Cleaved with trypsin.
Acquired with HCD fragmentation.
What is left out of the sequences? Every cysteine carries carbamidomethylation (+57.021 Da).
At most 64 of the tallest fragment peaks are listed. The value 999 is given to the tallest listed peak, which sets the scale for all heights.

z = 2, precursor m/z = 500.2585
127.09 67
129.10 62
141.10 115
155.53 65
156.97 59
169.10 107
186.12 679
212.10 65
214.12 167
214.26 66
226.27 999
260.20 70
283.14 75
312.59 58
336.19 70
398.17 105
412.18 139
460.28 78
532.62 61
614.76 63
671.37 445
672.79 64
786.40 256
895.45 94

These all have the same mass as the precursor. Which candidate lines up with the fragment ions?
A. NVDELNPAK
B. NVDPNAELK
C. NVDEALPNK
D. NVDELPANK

B, that is, NVDPNAELK.

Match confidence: 99%
Matched peaks: 129.10: y1-H2O; 186.12: a2; 212.10: internal-PN; 214.12: b2; 260.20: y2; 283.14: internal-PNA; 336.19: y6++; 398.17: internal-DPNA; 412.18: internal-PNAE; 460.28: y4; 671.37: y6; 786.40: y7